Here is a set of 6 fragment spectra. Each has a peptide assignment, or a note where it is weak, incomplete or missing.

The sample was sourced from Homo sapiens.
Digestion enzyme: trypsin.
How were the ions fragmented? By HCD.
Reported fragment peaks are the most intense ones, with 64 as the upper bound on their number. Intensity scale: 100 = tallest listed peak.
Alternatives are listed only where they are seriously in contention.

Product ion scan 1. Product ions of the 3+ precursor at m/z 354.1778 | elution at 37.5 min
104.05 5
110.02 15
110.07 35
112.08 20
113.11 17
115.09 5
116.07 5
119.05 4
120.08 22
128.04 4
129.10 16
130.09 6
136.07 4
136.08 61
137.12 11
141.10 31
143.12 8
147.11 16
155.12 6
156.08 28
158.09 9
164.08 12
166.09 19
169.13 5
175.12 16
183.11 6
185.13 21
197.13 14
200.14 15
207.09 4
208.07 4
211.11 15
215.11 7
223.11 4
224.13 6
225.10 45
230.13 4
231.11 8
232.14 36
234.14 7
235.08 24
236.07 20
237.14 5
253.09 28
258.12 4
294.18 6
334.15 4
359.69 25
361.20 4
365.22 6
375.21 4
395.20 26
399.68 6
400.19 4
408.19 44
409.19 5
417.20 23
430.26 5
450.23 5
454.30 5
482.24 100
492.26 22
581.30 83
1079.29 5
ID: NLN[Deamidated]HVSYGR 95%
Intensity explained: 55% | Cleavages seen: 7 of 8 | Measured neutral mass: 1059.512 Da
Annotation: 110.07 = immonium H, 136.08 = immonium Y, 158.09 = y_1-NH3, 175.12 = y_1, 200.14 = a_2, 211.11 = b_2-NH3, 215.11 = y_2-NH3, 225.10 = int. N[Deamidated]H-CO, 232.14 = y_2, 237.14 = int. HV, 253.09 = int. N[Deamidated]H, 359.69 = y_6++, 395.20 = y_3, 408.19 = y_7-H2O++, 417.20 = y_7++, 482.24 = y_4, 581.30 = y_5

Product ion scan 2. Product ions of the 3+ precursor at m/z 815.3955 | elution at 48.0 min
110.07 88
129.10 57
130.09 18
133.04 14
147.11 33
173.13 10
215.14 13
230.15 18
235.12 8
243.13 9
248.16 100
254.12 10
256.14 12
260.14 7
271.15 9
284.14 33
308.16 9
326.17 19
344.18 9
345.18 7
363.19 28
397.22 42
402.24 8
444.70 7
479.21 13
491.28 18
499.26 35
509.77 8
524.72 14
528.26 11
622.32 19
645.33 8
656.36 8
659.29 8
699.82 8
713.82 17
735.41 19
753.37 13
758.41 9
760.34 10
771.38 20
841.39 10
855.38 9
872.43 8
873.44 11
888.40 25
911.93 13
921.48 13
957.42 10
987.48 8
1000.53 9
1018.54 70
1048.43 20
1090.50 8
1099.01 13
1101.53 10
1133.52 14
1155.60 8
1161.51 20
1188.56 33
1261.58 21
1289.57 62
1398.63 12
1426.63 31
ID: NRLDC[Carbamidomethyl]TQC[Carbamidomethyl]LQHPWLMKDTK 99%
Intensity explained: 82% | Cleavages seen: 16 of 18 | Measured neutral mass: 2443.165 Da
Annotation: 110.07 = immonium H, 129.10 = y_1-H2O, 130.09 = y_1-NH3, 133.04 = immonium C(cam), 147.11 = y_1, 230.15 = y_2-H2O, 235.12 = int. HP, 248.16 = y_2, 254.12 = b_2-NH3, 256.14 = int. PW-CO, 260.14 = int. MK, 271.15 = b_2, 284.14 = int. PW, 345.18 = y_3-H2O, 363.19 = y_3, 397.22 = int. PWL, 444.70 = b_7++, 491.28 = y_4, 499.26 = b_4, 509.77 = y_8++, 524.72 = b_8++, 528.26 = int. PWLM, 622.32 = y_5, 656.36 = int. PWLMK, 659.29 = b_5, 713.82 = b_11++, 735.41 = y_6, 760.34 = b_6, 771.38 = int. PWLMKD, 855.38 = b_13++, 888.40 = b_7, 911.93 = b_14++, 921.48 = y_7, 1000.53 = y_8-H2O, 1018.54 = y_8, 1048.43 = b_8, 1090.50 = b_17-NH3++, 1099.01 = b_17++, 1133.52 = a_9, 1155.60 = y_9, 1161.51 = b_9, 1261.58 = a_10, 1289.57 = b_10, 1398.63 = a_11, 1426.63 = b_11

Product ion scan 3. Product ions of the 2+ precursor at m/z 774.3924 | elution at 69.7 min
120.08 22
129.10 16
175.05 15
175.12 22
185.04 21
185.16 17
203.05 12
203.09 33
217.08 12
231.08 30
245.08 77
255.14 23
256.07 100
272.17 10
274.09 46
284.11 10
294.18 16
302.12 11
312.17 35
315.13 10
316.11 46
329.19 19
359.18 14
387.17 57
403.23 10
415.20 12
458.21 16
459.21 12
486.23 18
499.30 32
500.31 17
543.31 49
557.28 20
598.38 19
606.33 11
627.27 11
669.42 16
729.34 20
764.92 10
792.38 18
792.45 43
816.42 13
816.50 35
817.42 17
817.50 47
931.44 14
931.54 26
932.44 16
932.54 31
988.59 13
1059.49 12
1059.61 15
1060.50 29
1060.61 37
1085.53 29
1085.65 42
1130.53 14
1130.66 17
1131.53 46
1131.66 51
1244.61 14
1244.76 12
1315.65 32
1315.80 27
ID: MTALAQ[Deamidated]DFAVGLGPR 75% or MTALAQDFAVGLGPR as its M+1 isotope 10%
The 1 Da shift has two readings: isotope or deamidation.
Measured neutral mass: 1546.770 Da
Annotation, assuming the first: 120.08 = immonium F, 175.12 = y_1, 255.14 = y_2-NH3, 272.17 = y_2, 312.17 = y_3-NH3, 329.19 = y_3, 499.30 = y_5

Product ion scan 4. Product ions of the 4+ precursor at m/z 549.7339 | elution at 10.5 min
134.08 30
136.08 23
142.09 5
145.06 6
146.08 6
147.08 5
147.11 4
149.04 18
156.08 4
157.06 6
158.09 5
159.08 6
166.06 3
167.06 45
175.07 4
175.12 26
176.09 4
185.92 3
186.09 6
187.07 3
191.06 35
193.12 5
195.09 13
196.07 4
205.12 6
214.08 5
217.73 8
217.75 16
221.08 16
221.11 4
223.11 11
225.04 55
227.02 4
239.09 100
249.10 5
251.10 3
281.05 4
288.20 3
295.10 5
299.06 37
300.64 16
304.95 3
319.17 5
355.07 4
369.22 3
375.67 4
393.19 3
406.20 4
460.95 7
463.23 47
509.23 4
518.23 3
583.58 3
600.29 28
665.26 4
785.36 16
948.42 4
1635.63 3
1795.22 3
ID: [Carbamyl]-SEQHGSSSGSSSSYGQHGSGSR 90%
Intensity explained: 27% | Cleavages seen: 8 of 21 | Measured neutral mass: 2194.906 Da
Annotation: 136.08 = immonium Y, 158.09 = y_1-NH3, 175.12 = y_1, 223.11 = y_5-H2O++, 300.64 = y_6++, 319.17 = y_3, 393.19 = y_8++, 406.20 = y_4, 463.23 = y_5, 509.23 = y_10-H2O++, 518.23 = y_10++, 600.29 = y_6, 785.36 = y_8, 948.42 = y_9

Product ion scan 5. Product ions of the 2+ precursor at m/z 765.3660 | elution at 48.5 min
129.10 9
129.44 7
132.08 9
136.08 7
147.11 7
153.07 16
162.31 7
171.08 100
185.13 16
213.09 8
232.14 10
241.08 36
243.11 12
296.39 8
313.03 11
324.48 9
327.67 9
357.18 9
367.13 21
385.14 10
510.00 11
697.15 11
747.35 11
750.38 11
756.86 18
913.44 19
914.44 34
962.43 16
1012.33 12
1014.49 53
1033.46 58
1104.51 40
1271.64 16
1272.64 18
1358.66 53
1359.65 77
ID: [Acetyl]-ESGSLTYEEFLGR 90%
Intensity explained: 40% | Cleavages seen: 6 of 12 | Measured neutral mass: 1528.717 Da
Annotation: 136.08 = immonium Y, 232.14 = y_2, 241.08 = b_2-H2O, 385.14 = b_4-H2O, 750.38 = y_6, 913.44 = y_7, 1014.49 = y_8, 1271.64 = y_11, 1272.64 = y_11 isotope, 1358.66 = y_12, 1359.65 = y_12 isotope

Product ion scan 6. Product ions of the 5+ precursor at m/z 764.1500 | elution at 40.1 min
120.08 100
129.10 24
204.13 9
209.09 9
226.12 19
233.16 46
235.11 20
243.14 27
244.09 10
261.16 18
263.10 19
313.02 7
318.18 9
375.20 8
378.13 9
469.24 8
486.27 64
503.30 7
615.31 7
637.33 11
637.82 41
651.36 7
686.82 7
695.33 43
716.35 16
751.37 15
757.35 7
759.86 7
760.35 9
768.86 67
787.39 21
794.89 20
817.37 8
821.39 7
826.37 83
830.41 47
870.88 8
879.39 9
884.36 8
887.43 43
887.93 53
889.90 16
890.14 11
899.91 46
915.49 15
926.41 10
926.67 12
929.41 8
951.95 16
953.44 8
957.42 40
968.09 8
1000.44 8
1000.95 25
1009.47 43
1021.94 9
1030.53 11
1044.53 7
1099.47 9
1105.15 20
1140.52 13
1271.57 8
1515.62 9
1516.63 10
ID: LFNKPSIDDSRPMSANEDFDFDTEEKATEPANGK as its M+1 isotope 90%
Intensity explained: 86% | Cleavages seen: 23 of 33 | Measured neutral mass: 3815.714 Da (M+1 peak)
Annotation: 120.08 = immonium F, 129.10 = y_1-H2O, 204.13 = y_2, 233.16 = a_2, 235.11 = int. DF-CO, 243.14 = b_2-H2O, 244.09 = int. NE, 261.16 = b_2, 263.10 = int. DF, 318.18 = y_3, 375.20 = b_3, 378.13 = int. DFD, 469.24 = y_5-NH3, 486.27 = y_5, 503.30 = b_4, 615.31 = y_6, 637.33 = b_11++, 637.82 = y_12++, 686.82 = y_13-NH3++, 695.33 = y_13++, 716.35 = y_7, 751.37 = b_13++, 759.86 = y_14-H2O++, 760.35 = parent-H2O^5, 768.86 = y_14++, 787.39 = y_8, 794.89 = b_14++, 817.37 = y_15-H2O++, 826.37 = y_15++, 830.41 = b_15++, 887.43 = b_16++, 887.93 = b_16++ isotope, 899.91 = y_16++, 915.49 = b_8, 929.41 = y_25+++, 951.95 = b_17++, 957.42 = y_17++, 1000.95 = b_18-NH3++, 1009.47 = b_18++, 1021.94 = y_18++, 1030.53 = b_9, 1044.53 = y_10, 1105.15 = y_30+++, 1140.52 = b_20++, 1271.57 = b_22++